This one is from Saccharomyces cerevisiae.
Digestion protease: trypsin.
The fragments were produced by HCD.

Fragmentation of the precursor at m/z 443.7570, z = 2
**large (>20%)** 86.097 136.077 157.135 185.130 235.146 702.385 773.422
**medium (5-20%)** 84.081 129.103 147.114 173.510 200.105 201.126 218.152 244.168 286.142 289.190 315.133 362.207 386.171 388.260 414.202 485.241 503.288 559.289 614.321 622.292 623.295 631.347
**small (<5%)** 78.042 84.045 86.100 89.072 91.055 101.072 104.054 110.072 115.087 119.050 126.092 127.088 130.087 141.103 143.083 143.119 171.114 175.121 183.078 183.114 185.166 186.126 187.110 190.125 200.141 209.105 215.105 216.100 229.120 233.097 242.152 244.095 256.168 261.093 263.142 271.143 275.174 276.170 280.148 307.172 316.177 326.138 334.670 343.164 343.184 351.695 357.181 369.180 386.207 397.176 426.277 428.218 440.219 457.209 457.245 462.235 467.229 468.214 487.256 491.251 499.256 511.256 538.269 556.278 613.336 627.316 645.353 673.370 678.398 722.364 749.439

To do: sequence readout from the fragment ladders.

The precursor is at m/z 443.7570, its charge is 2+, and its neutral mass is 885.499 Da.

y series from the C-terminal end, starting value H2O + H+ (19.018):
y1 147.114: +128.096 = K
y2 218.152: +71.038 = A
y3 289.190: +71.038 = A
y4 388.260: +99.070 = V
y5 503.288: +115.028 = D
y6 631.347: +128.059 = Q
y7 702.385: +71.038 = A
y8 773.422: +71.037 = A
End of the y ladder to MH+: 113.08 = L/I

b ladder, starting at 1.007 for a proton, read from the N-terminus:
b2 185.130: +184.123 = a gap consistent with A + L/I
b3 256.168: +71.038 = A
b5 499.256: +243.088 = a gap consistent with D + Q, or E + N, or G + W

The peptide matched here is LAAQDVAAK; its mass is calculated as 885.492 Da. Caveat: nothing in these steps tells L from I.

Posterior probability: 99%
What each peak is: 84.045: immonium Q-NH3 | 84.081: immonium K-NH3 | 86.097: immonium L/I | 101.072: immonium Q | 115.087: AA-CO internal | 129.103: y1-H2O | 130.087: y1-NH3 | 143.083: AA internal | 143.119: VA-CO internal | 147.114: y1 | 157.135: a2 | 171.114: VA internal | 185.130: b2 | 187.110: DV-CO internal | 200.105: AQ internal | 200.141: y2-H2O | 201.126: y2-NH3 | 215.105: DV internal | 216.100: QD-CO internal | 218.152: y2 | 242.152: VAA internal | 244.095: QD internal | 256.168: b3 | 271.143: AAQ internal | 286.142: DVA internal | 289.190: y3 | 307.172: y6-H2O++ | 315.133: AQD internal | 316.177: y6++ | 343.164: QDV internal | 343.184: y7-NH3++ | 351.695: y7++ | 357.181: DVAA internal | 386.171: AAQD internal | 388.260: y4 | 414.202: AQDV internal | 499.256: b5 | 503.288: y5 | 613.336: y6-H2O | 614.321: y6-NH3 | 631.347: y6 | 702.385: y7 | 773.422: y8